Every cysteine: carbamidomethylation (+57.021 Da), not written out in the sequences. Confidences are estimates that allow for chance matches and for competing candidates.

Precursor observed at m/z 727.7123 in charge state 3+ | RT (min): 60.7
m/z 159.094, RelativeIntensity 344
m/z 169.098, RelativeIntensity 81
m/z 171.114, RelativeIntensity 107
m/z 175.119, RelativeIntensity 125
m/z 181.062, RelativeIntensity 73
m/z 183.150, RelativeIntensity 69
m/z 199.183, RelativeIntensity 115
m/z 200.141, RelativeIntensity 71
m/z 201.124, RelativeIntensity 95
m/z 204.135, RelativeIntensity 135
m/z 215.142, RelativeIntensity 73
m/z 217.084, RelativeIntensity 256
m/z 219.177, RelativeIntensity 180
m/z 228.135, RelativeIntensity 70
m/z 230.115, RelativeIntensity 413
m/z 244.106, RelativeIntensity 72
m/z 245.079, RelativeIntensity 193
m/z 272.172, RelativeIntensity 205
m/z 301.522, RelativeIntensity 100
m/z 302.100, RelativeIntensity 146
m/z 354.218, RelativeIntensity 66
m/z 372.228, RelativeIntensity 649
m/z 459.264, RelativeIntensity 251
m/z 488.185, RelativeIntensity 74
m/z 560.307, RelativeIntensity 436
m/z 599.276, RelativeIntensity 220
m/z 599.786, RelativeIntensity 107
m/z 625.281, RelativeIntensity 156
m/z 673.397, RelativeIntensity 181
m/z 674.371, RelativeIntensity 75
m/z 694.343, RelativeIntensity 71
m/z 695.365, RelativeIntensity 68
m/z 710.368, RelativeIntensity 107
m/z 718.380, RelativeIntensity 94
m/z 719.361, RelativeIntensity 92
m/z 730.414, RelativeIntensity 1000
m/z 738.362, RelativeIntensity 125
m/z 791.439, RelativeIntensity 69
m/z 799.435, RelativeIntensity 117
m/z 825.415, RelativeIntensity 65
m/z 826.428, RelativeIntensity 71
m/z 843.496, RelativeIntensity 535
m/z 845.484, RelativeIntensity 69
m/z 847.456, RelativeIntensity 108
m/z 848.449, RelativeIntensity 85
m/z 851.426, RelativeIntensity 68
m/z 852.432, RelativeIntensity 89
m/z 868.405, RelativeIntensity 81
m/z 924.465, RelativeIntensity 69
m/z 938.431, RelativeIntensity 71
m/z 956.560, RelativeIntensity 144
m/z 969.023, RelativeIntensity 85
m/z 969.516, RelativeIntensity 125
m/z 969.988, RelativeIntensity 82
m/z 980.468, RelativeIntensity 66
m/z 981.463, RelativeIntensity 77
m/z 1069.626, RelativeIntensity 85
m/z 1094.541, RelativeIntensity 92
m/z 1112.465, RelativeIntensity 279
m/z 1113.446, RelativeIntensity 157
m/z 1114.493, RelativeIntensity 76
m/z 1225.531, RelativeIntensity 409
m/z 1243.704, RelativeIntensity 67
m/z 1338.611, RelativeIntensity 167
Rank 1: unassigned

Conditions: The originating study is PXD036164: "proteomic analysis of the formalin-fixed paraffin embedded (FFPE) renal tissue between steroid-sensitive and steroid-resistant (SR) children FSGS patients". Taxonomy: Homo sapiens. Recorded for this sample: material: kidney biopsy, formalin-fixed paraffin-embedded; clinical group: focal segmental glomerulosclerosis (children). For digestion, trypsin was used. These are HCD spectra acquired on Q Exactive HF.